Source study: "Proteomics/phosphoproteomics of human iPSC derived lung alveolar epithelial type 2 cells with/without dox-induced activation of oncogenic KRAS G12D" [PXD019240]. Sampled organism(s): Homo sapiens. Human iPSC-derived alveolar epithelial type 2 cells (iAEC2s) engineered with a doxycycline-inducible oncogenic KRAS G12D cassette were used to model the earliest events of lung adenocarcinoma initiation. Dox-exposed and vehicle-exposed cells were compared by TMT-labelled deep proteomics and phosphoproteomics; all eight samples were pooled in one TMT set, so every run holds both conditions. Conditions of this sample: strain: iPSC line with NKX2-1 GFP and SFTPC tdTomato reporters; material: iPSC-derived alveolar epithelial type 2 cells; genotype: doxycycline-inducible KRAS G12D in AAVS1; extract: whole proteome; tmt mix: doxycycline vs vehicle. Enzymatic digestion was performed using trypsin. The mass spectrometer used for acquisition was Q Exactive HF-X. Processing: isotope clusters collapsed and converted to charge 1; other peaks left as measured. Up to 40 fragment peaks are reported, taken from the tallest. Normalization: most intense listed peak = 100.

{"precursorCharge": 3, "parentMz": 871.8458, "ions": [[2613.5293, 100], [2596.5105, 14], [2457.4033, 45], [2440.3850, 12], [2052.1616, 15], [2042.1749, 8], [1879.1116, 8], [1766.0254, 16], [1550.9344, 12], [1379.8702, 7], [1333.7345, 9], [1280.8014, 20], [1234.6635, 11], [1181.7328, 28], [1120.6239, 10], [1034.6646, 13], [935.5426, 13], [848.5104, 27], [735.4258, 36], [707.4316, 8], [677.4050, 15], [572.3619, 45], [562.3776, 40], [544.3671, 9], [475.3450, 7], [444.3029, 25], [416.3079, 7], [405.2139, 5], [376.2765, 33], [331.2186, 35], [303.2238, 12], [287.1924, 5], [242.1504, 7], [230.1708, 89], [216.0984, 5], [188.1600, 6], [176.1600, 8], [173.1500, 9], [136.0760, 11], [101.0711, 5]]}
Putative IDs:
1. (tmt)-TLQYLSQGNVVFK(tmt)DSVK(tmt) [secure, 99%]
PTMs: a TMT 6/10/11-plex tag on the N-terminus, a TMT 6/10/11-plex tag on K13 and a TMT 6/10/11-plex tag on K17; Formula: C111[13C]12H200N25[15N]3O33; Calculated monoisotopic mass: 2612.5146 Da; Error: +0.4 ppm; Matched intensity: 87%; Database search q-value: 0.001; From protein: Small ribosomal subunit protein mS25 (MRPS25, P82663); Residues: 12-28; Protein's organism: Homo sapiens; Residues the ladder does not order: none
Interpreted peaks: Q immonium at 101.0711 | Y immonium at 136.0760 | int SQ at 216.0984 | intact tag at 230.1708 | int LQ at 242.1504 | a1 at 303.2238 | b1 at 331.2186 | y1 at 376.2765 | int LQY at 405.2139 | a2 at 416.3079 | b2 at 444.3029 | y2 at 475.3450 | a3 at 544.3671 | y3 at 562.3776 | b3 at 572.3619 | y4 at 677.4050 | a4 at 707.4316 | b4 at 735.4258 | b5 at 848.5104 | b6 at 935.5426 | y5 at 1034.6646 | b8 at 1120.6239 | y6 at 1181.7328 | b9 at 1234.6635 | y7 at 1280.8014 | b10 at 1333.7345 | y8 at 1379.8702 | y10 at 1550.9344 | y12 at 1766.0254 | y13 at 1879.1116 | y14 at 2042.1749 | b14 at 2052.1616 | p at 2613.5293